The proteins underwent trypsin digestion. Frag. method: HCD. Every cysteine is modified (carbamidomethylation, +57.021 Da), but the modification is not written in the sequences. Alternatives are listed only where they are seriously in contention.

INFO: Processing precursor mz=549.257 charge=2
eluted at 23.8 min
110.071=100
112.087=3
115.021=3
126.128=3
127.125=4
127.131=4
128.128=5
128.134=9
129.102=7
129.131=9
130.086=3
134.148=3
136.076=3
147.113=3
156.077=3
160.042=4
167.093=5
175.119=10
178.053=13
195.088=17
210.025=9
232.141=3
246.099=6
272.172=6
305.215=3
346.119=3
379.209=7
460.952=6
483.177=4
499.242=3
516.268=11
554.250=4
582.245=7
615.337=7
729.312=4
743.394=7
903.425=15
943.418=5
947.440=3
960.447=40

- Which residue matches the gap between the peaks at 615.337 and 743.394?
  The peaks are 128.057 apart, matching glutamine (Q) with residue mass 128.059.

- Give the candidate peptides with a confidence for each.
  HGCQVHFGR, probability 0.99

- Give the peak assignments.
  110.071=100 imm H
112.087=3 imm R-NH3
115.021=3 none
126.128=3 none
127.125=4 none
127.131=4 none
128.128=5 none
128.134=9 none
129.102=7 none
129.131=9 none
130.086=3 none
134.148=3 none
136.076=3 none
147.113=3 none
156.077=3 none
160.042=4 none
167.093=5 a2
175.119=10 y1
178.053=13 none
195.088=17 b2
210.025=9 none
232.141=3 y2
246.099=6 none
272.172=6 none
305.215=3 none
346.119=3 internal GCQ
379.209=7 y3
460.952=6 none
483.177=4 b4
499.242=3 y4-NH3
516.268=11 y4
554.250=4 a5
582.245=7 b5
615.337=7 y5
729.312=4 none
743.394=7 y6
903.425=15 y7
943.418=5 y8-NH3
947.440=3 none
960.447=40 y8